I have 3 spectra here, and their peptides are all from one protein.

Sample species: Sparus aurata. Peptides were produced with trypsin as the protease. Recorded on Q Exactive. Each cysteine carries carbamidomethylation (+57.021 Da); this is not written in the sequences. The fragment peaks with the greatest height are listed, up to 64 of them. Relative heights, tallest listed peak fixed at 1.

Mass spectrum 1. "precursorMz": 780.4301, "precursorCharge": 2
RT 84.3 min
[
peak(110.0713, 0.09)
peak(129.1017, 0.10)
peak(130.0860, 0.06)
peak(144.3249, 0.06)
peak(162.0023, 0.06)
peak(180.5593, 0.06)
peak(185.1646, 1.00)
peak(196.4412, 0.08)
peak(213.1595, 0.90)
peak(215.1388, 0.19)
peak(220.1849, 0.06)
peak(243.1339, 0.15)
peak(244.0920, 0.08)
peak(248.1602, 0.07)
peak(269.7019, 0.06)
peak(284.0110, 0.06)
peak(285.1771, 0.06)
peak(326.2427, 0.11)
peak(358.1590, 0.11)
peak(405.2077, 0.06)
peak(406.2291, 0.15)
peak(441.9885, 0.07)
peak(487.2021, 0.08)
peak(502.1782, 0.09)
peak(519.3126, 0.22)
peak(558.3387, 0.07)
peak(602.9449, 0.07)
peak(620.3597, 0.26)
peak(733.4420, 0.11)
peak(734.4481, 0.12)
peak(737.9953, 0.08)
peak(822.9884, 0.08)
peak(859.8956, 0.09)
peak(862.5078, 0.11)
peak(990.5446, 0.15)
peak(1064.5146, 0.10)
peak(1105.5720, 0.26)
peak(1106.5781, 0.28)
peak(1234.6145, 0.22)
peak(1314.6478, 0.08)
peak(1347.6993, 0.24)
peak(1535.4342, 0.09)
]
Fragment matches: 248.16 y_2, 406.23 y_4, 519.31 y_5, 620.36 y_6, 733.44 y_7, 990.54 y_9, 1105.57 y_10, 1234.61 y_11, 1347.70 y_12, 213.16 b_2, 326.24 b_3, 129.10 y_1-H2O, 130.09 y_1-NH3, 185.16 a_2, 215.14 int. LT, 243.13 int. IE, 358.16 int. IED, 487.20 int. IEDE, 502.18 int. EDEQ, 1106.58 y_10 isotope
Top candidate: IVIEDEQLTLGTTK 99%

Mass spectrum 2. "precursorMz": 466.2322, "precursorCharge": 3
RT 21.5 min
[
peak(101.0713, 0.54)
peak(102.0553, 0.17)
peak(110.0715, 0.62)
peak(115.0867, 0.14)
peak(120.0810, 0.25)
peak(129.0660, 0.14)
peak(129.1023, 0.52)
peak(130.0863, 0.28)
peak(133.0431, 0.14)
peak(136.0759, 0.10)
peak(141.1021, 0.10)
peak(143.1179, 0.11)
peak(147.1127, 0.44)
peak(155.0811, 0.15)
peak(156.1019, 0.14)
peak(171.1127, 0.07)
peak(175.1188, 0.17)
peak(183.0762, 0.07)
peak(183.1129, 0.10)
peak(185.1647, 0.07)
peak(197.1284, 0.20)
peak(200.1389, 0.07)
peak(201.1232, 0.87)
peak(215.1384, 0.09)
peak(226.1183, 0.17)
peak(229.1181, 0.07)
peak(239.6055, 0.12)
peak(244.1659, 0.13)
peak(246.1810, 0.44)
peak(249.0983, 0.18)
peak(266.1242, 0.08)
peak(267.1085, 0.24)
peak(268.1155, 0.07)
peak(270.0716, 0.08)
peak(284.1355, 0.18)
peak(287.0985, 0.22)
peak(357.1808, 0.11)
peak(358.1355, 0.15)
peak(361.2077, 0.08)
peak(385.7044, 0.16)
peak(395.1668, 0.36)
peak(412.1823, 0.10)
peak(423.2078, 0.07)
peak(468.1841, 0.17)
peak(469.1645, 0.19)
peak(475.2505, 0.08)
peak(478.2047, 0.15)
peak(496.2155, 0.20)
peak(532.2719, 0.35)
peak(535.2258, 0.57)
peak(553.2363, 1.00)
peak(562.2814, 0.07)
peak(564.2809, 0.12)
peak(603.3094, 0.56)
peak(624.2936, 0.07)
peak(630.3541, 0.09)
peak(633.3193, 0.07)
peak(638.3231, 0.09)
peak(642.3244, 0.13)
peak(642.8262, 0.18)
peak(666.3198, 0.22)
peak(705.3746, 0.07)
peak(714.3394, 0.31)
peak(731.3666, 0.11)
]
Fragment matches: 147.11 y_1, 246.18 y_2, 361.21 y_3, 475.25 y_4, 532.27 y_5, 603.31 y_6, 731.37 y_7, 267.11 b_2, 395.17 b_3, 496.22 b_4, 553.24 b_5, 666.32 b_6, 129.10 y_1-H2O, 130.09 y_1-NH3, 714.34 y_7-NH3, 357.18 y_7-H2O^2+, 249.10 b_2-H2O, 478.20 b_4-H2O, 239.61 b_4-H2O^2+, 535.23 b_5-H2O, 268.12 b_5-H2O^2+, 102.06 a_1, 638.32 a_6, 129.07 int. AG, 143.12 int. GI-CO, 171.11 int. GI, 266.12 int. HQ, 287.10 int. GND, 358.14 int. AGND, 101.07 Imm-Q, 110.07 Imm-H
Top candidate: (ac)-SHQTGIQAGNDVK 99%

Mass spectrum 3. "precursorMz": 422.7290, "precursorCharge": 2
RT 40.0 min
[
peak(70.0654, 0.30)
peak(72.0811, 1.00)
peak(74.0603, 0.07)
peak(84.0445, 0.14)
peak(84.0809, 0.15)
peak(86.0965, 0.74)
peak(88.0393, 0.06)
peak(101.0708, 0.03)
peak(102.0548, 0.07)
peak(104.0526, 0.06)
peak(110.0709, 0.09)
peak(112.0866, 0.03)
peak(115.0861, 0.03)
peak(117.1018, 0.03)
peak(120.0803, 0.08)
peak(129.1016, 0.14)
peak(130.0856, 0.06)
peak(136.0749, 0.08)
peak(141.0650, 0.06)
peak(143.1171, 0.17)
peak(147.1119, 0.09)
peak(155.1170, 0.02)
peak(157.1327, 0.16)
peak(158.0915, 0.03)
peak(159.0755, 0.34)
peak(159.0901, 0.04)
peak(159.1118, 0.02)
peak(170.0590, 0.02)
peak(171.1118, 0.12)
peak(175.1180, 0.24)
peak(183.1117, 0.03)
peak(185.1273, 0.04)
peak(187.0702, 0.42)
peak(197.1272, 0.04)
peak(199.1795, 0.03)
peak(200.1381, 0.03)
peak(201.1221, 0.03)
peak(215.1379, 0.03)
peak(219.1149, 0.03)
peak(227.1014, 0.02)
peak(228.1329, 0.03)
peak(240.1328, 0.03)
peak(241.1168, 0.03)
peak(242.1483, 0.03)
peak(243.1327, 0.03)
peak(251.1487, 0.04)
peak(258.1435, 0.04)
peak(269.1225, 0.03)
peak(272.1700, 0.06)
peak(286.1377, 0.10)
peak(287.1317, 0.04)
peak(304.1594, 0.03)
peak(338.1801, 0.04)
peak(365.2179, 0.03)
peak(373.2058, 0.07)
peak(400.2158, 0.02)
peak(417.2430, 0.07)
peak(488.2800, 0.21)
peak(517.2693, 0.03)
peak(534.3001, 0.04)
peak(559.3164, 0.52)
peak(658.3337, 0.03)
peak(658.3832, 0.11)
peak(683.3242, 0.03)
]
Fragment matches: 175.12 y_1, 304.16 y_2, 417.24 y_3, 488.28 y_4, 559.32 y_5, 658.38 y_6, 365.22 y_7^2+, 187.07 b_2, 286.14 b_3, 158.09 y_1-NH3, 287.13 y_2-NH3, 400.22 y_3-NH3, 88.04 a_1, 159.08 a_2, 258.14 a_3, 143.12 int. AV-CO, 157.13 int. AL-CO, 171.11 int. AV, 185.13 int. AL, 215.14 int. LE-CO, 242.15 int. AVA, 243.13 int. LE, 72.08 Imm-V, 84.04 Imm-E-H2O, 86.10 Imm-L/I, 102.05 Imm-E, 112.09 Imm-R-NH3
Top candidate: DAVAALER 99%

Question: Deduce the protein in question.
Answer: Twinfilin-1 (TWF1, A0A671YCK4).

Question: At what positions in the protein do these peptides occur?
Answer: SHQTGIQAGNDVK (2-14), IVIEDEQLTLGTTK (31-44), DAVAALER (186-193).

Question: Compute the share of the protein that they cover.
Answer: A total of 35 of 350 residues (10%).